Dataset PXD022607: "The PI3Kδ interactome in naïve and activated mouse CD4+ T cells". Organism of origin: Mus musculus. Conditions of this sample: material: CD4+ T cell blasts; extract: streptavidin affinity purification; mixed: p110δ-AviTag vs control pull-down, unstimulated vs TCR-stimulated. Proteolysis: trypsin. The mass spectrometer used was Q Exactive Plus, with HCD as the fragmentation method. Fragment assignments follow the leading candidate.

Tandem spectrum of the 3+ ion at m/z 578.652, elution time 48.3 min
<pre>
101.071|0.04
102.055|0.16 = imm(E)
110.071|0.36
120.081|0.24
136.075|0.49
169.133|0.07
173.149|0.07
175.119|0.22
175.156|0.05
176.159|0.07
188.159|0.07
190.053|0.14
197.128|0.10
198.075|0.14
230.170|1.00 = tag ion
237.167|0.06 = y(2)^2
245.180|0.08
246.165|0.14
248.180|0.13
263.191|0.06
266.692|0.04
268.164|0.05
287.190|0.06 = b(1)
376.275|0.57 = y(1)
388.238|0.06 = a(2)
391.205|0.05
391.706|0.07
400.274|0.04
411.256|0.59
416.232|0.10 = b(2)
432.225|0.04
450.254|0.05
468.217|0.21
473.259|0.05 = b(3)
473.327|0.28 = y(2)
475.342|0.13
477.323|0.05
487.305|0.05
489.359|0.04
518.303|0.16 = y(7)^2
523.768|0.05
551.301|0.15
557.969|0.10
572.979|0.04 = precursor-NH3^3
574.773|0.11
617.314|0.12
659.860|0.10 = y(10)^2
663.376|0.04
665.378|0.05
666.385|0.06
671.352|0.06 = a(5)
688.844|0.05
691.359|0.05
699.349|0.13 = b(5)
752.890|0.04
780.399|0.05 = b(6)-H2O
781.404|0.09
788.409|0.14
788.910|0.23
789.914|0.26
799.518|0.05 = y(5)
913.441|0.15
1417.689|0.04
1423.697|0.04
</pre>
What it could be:
1) [TMT6plex]-GEGPEVDVNLPK[TMT6plex], carrying a sodium ion in place of a proton (+21.982 Da) at an undetermined site 90%
Neutral mass: 1732.934 Da